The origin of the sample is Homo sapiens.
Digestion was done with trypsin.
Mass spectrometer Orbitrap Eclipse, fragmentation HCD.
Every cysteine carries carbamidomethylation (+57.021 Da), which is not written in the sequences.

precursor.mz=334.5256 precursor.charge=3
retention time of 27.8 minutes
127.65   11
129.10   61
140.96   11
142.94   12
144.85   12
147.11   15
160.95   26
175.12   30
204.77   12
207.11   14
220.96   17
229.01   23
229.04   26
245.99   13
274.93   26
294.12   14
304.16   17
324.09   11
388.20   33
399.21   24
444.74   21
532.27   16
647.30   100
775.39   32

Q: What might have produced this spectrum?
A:
#1 LIKDDIER	very strong

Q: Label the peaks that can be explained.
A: 175.12 y1, 304.16 y2, 532.27 y4, 647.30 y5, 775.39 y6, 388.20 y6^2+, 444.74 y7^2+

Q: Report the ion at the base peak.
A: Ion y5 is the peak at m/z 647.30: the last 5 residues (DDIER), charge 1+.

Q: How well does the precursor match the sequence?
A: Expected m/z 334.5257; deviation -0.3 ppm.

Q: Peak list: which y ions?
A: y1, y2, y4, y5, y6 and y7.

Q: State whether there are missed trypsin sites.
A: Missed cleavage count: 1; located after K3.